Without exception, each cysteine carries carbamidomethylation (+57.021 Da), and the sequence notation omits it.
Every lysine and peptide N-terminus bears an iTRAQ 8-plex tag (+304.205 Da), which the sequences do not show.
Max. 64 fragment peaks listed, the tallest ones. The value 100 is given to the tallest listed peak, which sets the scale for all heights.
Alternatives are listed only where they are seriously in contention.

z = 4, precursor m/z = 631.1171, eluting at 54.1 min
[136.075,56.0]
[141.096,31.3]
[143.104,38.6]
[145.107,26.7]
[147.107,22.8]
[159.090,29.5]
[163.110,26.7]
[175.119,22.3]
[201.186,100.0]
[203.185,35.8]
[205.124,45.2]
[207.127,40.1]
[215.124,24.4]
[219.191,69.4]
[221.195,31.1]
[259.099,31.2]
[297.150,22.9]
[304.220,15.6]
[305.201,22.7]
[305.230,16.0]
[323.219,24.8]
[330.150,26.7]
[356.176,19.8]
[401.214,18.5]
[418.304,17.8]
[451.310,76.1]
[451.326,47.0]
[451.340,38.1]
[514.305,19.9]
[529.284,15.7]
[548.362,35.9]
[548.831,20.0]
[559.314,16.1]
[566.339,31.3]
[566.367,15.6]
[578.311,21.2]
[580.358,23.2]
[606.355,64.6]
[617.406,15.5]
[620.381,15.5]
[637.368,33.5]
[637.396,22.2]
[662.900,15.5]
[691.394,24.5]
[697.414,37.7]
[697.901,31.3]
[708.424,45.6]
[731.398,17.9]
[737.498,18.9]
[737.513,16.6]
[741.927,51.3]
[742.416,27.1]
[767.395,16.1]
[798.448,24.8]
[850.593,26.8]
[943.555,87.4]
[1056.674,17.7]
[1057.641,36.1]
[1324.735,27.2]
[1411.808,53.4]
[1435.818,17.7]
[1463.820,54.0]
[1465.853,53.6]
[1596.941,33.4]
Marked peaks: {"y1 +K": 451.310, "y2 +D": 566.339, "y4 +AA": 708.424, "b1 +K": 737.513, "b2 +I": 850.593, "b4 2+ +MD": 548.831, "b5 2+ +D": 606.355, "b6 2+ +I": 662.900, "b7 +S": 1411.808, "b8 2+ +A": 741.927, "y4-NH3": 691.394, "b7-H2O 2+": 697.414, "b7-NH3 2+": 697.901}
Top hit: KIMDDISAIFAAADK (confidence 0.99)
Modifications: only the fixed ones
Calculated mass: 2520.4390 Da
Precursor mass error: +0.1 ppm
Bond coverage: 10 of 14
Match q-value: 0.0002
Stretches of unproven order: M3-D4, I9-A11

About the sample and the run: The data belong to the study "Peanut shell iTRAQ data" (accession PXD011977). The material is from Arachis hypogaea. Sample conditions: run type: fraction series; material: shell; extract: high-pH reversed-phase peptide fraction; itraq channels: mixed treatment conditions. The protein sample was treated with trypsin for digestion. The instrument was TripleTOF 5600.